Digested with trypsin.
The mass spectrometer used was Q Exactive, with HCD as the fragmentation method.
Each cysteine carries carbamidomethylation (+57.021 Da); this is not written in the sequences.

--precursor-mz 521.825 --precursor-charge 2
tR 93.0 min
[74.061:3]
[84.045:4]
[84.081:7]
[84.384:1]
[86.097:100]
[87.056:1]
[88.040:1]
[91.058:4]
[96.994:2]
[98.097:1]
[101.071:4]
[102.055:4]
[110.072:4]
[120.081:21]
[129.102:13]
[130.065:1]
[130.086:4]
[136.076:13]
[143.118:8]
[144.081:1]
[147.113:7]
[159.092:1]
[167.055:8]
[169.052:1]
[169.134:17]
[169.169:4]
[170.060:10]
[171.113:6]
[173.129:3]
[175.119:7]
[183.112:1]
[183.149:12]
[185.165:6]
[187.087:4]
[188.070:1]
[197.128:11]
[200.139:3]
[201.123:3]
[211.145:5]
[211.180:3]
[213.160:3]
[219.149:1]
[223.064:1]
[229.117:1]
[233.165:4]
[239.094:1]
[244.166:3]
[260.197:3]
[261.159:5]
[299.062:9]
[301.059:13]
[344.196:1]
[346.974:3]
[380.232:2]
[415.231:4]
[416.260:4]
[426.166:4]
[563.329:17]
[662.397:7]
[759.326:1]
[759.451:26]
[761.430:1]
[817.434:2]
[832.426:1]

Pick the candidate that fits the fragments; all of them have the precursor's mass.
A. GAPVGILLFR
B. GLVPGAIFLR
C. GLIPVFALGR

GLIPVFALGR (C). The b and y ions that match come to 1 for A, 2 for B and 7 for C.

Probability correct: 99%
Fragment assignments: imm(L/I) (86.097) | imm(F) (120.081) | a2 (143.118) | internal-PV-CO (169.134) | b2 (171.113) | y1 (175.119) | internal-IP-CO (183.149) | internal-PV (197.128) | internal-IP (211.145) | internal-PVF (344.196) | y7++ (380.232) | internal-PVFA (415.231) | y4 (416.260) | y5 (563.329) | y6 (662.397) | y7 (759.451)